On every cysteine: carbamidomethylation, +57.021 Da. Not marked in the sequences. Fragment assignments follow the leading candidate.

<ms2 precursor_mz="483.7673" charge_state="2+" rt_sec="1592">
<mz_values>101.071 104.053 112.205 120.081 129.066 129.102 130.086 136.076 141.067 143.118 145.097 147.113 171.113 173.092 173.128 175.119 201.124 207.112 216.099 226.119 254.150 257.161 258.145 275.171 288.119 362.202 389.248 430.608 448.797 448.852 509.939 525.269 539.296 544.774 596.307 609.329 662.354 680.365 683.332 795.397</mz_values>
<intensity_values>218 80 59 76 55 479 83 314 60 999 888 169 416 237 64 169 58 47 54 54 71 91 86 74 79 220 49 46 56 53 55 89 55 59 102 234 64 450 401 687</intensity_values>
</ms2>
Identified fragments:
y1 147.113
y2 275.171
y3 362.202
y4 525.269
y5 596.307
y6 683.332
b2 171.113
y1-H2O 129.102
y1-NH3 130.086
y2-H2O 257.161
y2-NH3 258.145
a2 143.118
imm. Q 101.071
imm. Y 136.076
Assignment: AVLSAYSQK - secure
PTMs: none
Molecular formula: C43H71N11O14
Theoretical neutral mass: 965.5182 Da
Precursor mass error: +1.9 ppm
Cleavages seen: 7 of 8
Protein: Uncharacterized protein (TPE_0145, S6A2H3)
Order not shown by the fragments: A1-V2

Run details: Sample conditions: organism: Treponema pedis; material: cell pellet. Protein digestion was performed with trypsin. The peptides were measured on Q Exactive.